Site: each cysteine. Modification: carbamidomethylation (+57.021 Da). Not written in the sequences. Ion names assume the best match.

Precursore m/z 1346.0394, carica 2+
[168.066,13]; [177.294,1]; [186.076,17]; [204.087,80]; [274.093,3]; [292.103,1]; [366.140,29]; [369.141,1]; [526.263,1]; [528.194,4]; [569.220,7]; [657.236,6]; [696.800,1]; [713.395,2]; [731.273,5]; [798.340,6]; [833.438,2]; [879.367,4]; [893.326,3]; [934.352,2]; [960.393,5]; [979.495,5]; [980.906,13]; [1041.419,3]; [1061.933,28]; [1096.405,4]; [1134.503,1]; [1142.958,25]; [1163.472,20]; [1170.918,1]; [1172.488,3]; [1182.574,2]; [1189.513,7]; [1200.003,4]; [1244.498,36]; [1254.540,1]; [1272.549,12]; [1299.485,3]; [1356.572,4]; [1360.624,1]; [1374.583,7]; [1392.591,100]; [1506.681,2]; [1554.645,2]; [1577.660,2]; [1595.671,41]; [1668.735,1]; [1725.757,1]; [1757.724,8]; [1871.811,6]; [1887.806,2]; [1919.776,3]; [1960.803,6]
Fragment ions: none
Assignment: unassigned
Neutral mass: 2690.064 Da

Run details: The sample was sourced from Homo sapiens. Proteins were digested with trypsin. Fragmentation by HCD; spectra measured on Orbitrap Fusion Lumos.